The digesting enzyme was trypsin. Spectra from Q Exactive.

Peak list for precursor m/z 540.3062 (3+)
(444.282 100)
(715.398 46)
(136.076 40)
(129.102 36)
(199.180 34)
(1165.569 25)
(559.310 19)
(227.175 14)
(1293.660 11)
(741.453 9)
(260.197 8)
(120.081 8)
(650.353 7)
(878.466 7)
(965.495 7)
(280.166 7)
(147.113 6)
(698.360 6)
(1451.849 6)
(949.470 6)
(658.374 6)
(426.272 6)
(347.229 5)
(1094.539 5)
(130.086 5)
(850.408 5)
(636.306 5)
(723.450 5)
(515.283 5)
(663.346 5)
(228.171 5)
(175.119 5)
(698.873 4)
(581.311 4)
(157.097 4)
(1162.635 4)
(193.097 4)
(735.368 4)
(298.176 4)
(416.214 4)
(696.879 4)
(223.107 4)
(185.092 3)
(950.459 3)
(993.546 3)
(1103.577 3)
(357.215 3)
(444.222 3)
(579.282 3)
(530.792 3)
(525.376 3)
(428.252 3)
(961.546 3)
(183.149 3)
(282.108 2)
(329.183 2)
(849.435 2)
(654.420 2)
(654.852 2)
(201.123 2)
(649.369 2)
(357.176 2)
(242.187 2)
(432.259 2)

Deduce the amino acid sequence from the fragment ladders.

With a charge of 3+, the precursor at m/z 540.3062 amounts to 1617.897 Da as a neutral molecule.

y ladder (C-terminus first), start = water + proton (19.018):
y1 147.113: +128.095 = K
y2 260.197: +113.084 = L/I
y3 347.229: +87.032 = S
y4 444.282: +97.053 = P
y5 559.310: +115.028 = D
y6 658.374: +99.064 = V
y7 715.398: +57.024 = G
y8 878.466: +163.068 = Y
y9 965.495: +87.029 = S
y10 1094.539: +129.044 = E
y11 1165.569: +71.030 = A
y12 1293.660: +128.091 = K
From the last y ion to the whole peptide (MH+): 325.24 = a gap of unknown composition

b ions in order from the N-terminus, measured from a proton (1.007):
b2 227.175: +226.168 = a gap consistent with L/I + L/I
b ion 525.376: +298.201 = a gap of unknown composition
b ion 654.420: +129.044 = E
b ion 741.453: +87.033 = S
b ion 961.546: +220.093 = a gap that fits G + Y (order open)

The complement of y 1293.660 lies 99.08 from b 227.175: V

These steps get as far as (226.168 Da)VKAESYGVDPSLK, leaving the gaps open. L stands for leucine or isoleucine, which have the same mass.

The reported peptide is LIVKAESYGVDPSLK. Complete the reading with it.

LI accounts for the 226.168 gap (calc. 226.168).
The whole peptide comes to 1617.898 Da, against 1617.897 measured.

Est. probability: 99%
Identified fragments: 129.102 y1-H2O; 130.086 y1-NH3; 136.076 Y immonium; 147.113 y1; 157.097 internal GV; 185.092 internal PS; 199.180 a2; 201.123 internal SL; 227.175 b2; 228.171 internal VK; 242.187 y2-H2O; 260.197 y2; 280.166 internal PSL-H2O; 298.176 internal PSL; 329.183 internal KAE; 347.229 y3; 416.214 internal KAES; 426.272 y4-H2O; 428.252 internal VKAE; 444.282 y4; 525.376 b5; 559.310 y5; 654.420 b6; 658.374 y6; 696.879 y13 2+; 715.398 y7; 723.450 b7-H2O; 741.453 b7; 878.466 y8; 961.546 b9; 965.495 y9; 1094.539 y10; 1165.569 y11; 1293.660 y12